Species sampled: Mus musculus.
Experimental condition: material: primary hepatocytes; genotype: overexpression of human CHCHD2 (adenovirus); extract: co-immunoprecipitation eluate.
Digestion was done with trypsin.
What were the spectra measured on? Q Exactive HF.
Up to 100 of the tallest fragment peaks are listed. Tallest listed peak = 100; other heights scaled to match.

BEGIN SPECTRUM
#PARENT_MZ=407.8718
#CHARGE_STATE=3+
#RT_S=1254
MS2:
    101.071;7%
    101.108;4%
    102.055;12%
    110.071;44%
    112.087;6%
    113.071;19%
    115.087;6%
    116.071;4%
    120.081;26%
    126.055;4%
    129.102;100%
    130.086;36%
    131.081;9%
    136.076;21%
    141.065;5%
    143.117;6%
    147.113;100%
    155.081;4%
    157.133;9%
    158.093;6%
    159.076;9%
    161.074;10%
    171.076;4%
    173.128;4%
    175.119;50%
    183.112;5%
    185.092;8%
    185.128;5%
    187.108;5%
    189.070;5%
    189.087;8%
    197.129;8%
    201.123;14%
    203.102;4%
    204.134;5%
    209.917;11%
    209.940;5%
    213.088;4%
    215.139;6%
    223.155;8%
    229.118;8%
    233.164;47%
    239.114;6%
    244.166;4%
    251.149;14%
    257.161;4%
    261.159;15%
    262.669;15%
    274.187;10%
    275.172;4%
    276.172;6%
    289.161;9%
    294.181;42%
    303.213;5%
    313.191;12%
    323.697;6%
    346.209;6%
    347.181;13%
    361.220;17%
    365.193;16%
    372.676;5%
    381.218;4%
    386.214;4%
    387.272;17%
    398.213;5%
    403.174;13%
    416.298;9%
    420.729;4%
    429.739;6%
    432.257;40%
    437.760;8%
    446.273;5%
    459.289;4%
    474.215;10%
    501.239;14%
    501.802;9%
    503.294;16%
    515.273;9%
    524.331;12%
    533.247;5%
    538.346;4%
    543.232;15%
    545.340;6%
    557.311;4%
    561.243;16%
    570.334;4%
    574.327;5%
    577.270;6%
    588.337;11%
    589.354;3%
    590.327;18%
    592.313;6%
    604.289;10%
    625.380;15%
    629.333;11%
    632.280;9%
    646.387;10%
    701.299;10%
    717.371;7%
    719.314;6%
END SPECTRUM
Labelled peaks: 175.119 y1 +R, 274.187 y2 +V, 361.220 y3 +S, 432.257 y4 +A, 503.294 y5 +A, 590.327 y6 +S, 533.247 y11²⁺, 403.174 b3 +RMD, 474.215 b4 +A, 561.243 b5 +S, 632.280 b6 +A, 719.314 b7 +S, 158.093 y1-NH3, 257.161 y2-NH3, 543.232 b5-H2O, 701.299 b7-H2O, 604.289 a6, 112.087 Imm-R-NH3
Best hit: RMDASASAASVR [99%]
Modified residues: none
Molecular formula: C47H84N18O18S
Theoretical neutral mass: 1220.5932 Da
Mass error: +0.3 ppm
Intensity explained: 21%
Bond coverage: 10 of 11
Organism: Mus musculus
Precursor neutral mass: 1220.594 Da
Residues the ladder does not order: M2-D3